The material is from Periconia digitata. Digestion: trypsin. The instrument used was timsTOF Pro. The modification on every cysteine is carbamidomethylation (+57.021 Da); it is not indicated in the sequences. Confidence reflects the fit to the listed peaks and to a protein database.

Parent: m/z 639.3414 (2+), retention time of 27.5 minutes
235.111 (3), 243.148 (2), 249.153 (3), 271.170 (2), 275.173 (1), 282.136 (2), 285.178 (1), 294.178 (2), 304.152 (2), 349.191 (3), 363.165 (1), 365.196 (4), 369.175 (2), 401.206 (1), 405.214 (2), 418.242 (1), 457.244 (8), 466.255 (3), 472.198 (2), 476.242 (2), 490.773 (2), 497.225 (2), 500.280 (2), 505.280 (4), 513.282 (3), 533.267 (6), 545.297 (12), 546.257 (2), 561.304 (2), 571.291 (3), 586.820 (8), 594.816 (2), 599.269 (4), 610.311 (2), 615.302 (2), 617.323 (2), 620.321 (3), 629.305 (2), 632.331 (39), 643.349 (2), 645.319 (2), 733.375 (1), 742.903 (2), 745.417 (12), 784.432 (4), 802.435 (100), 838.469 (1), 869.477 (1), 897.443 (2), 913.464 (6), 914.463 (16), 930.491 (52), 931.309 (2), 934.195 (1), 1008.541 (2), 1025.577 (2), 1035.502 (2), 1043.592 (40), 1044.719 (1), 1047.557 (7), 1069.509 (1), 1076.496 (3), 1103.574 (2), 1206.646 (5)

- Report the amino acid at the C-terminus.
  Arginine [R].

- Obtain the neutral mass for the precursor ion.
  The neutral mass is 1276.668 Da, from (m/z − 1.00728) × 2.

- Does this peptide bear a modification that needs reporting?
  None to report.

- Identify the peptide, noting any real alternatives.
  AYIQGLSQLER
Certainty: 99%

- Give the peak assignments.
  235.111: b2 | 457.244: y8-NH3²⁺ | 476.242: b4 | 513.282: y9-H2O²⁺ | 533.267: b5 | 545.297: y4 | 594.816: y10-H2O²⁺ | 615.302: y5-NH3 | 632.331: y5 | 733.375: b7 | 745.417: y6 | 784.432: y7-H2O | 802.435: y7 | 913.464: y8-NH3 | 930.491: y8 | 1025.577: y9-H2O | 1043.592: y9 | 1103.574: b10 | 1206.646: y10

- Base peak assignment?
  The peak at m/z 802.435 is the ion y7, which here means the last 7 residues (GLSQLER), charge 1+.